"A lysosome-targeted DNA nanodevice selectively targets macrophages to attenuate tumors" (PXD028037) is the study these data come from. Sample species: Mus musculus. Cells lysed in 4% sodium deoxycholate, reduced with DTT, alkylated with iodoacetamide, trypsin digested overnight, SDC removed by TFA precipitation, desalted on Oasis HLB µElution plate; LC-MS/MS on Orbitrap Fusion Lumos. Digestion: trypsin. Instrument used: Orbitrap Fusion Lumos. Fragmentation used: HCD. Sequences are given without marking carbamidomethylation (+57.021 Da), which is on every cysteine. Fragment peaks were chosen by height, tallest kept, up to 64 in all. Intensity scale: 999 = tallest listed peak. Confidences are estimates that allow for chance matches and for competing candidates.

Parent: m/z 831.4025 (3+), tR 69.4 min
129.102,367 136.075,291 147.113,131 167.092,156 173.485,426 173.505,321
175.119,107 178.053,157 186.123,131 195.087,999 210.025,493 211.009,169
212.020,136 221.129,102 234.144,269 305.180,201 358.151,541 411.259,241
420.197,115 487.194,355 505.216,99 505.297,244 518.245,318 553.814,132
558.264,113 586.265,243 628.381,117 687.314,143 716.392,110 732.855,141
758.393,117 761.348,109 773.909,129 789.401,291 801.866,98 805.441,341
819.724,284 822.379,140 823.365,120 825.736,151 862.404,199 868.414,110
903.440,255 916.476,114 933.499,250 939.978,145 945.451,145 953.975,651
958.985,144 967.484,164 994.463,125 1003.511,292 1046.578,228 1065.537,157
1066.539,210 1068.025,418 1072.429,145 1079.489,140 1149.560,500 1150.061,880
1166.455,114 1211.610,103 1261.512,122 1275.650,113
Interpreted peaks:
147.11 → y1
234.14 → y2
305.18 → y3
505.30 → y5
805.44 → y9
933.50 → y10
1046.58 → y11
716.39 → y15 2+
773.91 → y16 2+
903.44 → y19 2+
953.98 → y20 2+
1003.51 → y21 2+
1068.03 → y22 2+
1149.56 → y23 2+
195.09 → b2
358.15 → b3
487.19 → b4
586.27 → b5
687.31 → b6
1261.51 → b12
994.46 → b20 2+
129.10 → y1-H2O
916.48 → y10-NH3
945.45 → y20-NH3 2+
167.09 → a2
558.26 → a5
825.74 → precursor-NH3 3+
186.12 → int(GK)
136.08 → immonium Y
1150.06 → y23 2+ M+1
Candidate peptides:
- GHYEVTGSDDEAGKLQGSGVSLASK (confident, 99%)
Calculated monoisotopic mass: 2491.1827 Da | Precursor mass error: +1.2 ppm | Intensity explained: 60% | Taxon: Mus musculus | Precursor neutral mass: 2491.186 Da | Residues the ladder does not order: G1-H2, G7-D9, E11-A12, G13-K14, G17-V20, S21-L22